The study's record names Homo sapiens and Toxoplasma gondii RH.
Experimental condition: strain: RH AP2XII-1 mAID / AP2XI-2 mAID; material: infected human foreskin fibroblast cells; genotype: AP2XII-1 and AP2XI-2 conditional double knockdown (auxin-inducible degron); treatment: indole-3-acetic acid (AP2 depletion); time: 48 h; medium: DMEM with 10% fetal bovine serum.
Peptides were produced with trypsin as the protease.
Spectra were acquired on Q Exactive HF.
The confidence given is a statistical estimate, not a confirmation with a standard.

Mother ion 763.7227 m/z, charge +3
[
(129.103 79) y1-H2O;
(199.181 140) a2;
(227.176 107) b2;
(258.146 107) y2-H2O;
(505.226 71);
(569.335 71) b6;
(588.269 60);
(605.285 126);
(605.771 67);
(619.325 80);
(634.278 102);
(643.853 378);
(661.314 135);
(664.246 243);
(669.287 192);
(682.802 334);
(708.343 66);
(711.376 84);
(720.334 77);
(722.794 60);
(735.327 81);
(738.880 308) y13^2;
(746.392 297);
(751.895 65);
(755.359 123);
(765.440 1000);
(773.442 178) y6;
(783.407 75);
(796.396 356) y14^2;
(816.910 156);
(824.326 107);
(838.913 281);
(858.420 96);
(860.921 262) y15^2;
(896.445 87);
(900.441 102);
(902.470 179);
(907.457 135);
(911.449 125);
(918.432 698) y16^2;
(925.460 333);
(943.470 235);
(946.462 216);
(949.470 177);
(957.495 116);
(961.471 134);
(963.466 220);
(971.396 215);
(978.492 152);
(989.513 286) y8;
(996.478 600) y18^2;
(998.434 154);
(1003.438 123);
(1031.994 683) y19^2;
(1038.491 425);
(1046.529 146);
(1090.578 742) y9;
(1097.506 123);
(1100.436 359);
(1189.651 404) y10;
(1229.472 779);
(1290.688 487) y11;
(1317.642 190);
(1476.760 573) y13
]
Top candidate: ILAGVDEDGETVTTDRDIIEK
P(correct): 0.99
Chemical formula: C96H161N25O39; Matched intensity: 40%; Bonds covered: 11 of 20; Protein: Ubiquitin-conjugating enzyme domain-containing protein (BN1205_049060, B9Q0X8); Species: Toxoplasma gondii